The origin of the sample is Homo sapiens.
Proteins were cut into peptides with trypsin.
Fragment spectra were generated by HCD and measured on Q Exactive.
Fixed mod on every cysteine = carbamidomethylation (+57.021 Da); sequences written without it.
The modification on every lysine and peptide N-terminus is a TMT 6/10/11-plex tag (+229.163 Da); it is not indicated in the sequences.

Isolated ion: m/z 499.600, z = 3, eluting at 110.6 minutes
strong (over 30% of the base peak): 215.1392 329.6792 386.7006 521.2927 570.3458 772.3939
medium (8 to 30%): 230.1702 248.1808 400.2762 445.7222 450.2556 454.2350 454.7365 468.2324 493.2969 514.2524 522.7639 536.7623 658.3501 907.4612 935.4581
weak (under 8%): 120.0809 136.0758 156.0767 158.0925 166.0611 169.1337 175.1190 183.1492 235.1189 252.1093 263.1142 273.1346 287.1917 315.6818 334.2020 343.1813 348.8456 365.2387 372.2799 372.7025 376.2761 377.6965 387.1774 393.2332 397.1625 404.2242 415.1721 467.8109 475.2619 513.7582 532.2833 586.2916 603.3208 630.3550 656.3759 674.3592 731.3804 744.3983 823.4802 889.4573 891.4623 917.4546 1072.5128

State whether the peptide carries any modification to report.
Nope.

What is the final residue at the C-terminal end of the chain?
V (valine).

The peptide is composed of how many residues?
Number of residues: 11.

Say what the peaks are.
215.1392 is y2 +PV, 393.2332 is b1 +Y, 450.2556 is b2 +G, 521.2927 is b3 +A, 658.3501 is b4 +H, 329.6792 is b4++, 772.3939 is b5 +N, 386.7006 is b5++, 935.4581 is b6 +Y, 468.2324 is b6++, 1072.5128 is b7 +H, 536.7623 is b7++, 377.6965 is b5-H2O++, 917.4546 is b6-H2O, 365.2387 is a1, 493.2969 is a3, 630.3550 is a4, 744.3983 is a5, 907.4612 is a6, 235.1189 is internal-HP, 252.1093 is internal-HN, 415.1721 is internal-HNY, 136.0758 is imm. Y, 230.1702 is intact tag

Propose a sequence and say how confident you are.
YGAHNYHPLPV
Chance of being right: 99%
Alternative assignments: none

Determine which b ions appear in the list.
b1, b2, b3, b4, b5, b6 and b7.

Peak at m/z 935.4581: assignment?
The peak at m/z 935.4581 comes from b6, that is, the first 6 residues (YGAHNY), charge 1+.

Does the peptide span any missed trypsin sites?
None present.